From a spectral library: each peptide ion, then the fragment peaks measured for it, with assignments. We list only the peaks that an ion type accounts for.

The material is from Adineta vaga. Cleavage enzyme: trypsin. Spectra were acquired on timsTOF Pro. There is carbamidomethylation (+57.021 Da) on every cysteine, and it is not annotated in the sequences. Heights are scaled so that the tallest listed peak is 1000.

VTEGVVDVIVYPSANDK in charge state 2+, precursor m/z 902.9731
286.141 ... 31 internal-EGV
312.152 ... 58 b3-H2O+
369.180 ... 140 b4-H2O+
376.184 ... 50 y3+
385.208 ... 74 internal-EGVV
387.189 ... 324 b4+
413.239 ... 27 internal-VVDV
427.258 ... 56 internal-VDVI
458.261 ... 195 a5+
468.247 ... 157 b5-H2O+
486.258 ... 445 b5+
534.248 ... 47 y5+
567.316 ... 66 b6-H2O+
585.323 ... 148 b6+
613.301 ... 32 y6-H2O+
614.283 ... 29 y6-NH3+
631.306 ... 1000 y6+
682.342 ... 185 b7-H2O+
700.352 ... 255 b7+
776.356 ... 45 y7-H2O+
781.401 ... 91 b8-H2O+
794.370 ... 831 y7+
799.422 ... 217 b8+
893.437 ... 556 y8+
893.961 ... 36 p-H2O++
894.486 ... 93 b9-H2O+
912.503 ... 132 b9+
1006.521 ... 540 y9+
1011.571 ... 42 b10+
1105.587 ... 178 y10+
1220.614 ... 294 y11+
1319.690 ... 316 y12+
1804.936 ... 50 p+
Certainty: 0.99

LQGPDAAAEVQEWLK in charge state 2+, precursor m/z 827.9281
242.146 ... 86 b2+
446.274 ... 205 y3+
493.238 ... 163 b5-H2O+
575.318 ... 94 y4+
582.295 ... 113 b6+
653.327 ... 96 b7+
703.378 ... 223 y5+
802.443 ... 543 y6+
818.918 ... 198 p-H2O++
931.487 ... 356 y7+
1002.526 ... 596 y8+
1073.561 ... 349 y9+
1356.677 ... 365 y12+
1413.702 ... 1000 y13+
1541.769 ... 365 y14+
Certainty: 0.99

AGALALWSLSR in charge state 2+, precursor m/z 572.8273
262.152 ... 13 y2+
285.193 ... 60 a4+
313.188 ... 106 b4+
356.229 ... 52 a5+
375.234 ... 50 y3+
384.226 ... 132 b5+
444.257 ... 16 y4-H2O+
445.241 ... 22 y4-NH3+
462.268 ... 250 y4+
469.317 ... 30 a6+
497.310 ... 53 b6+
630.338 ... 21 y5-H2O+
631.320 ... 22 y5-NH3+
648.347 ... 969 y5+
683.388 ... 26 b7+
743.421 ... 18 y6-H2O+
761.431 ... 769 y6+
814.455 ... 51 y7-H2O+
832.468 ... 1000 y7+
927.545 ... 13 y8-H2O+
945.553 ... 188 y8+
1016.592 ... 47 y9+
1073.613 ... 35 y10+
Certainty: 0.99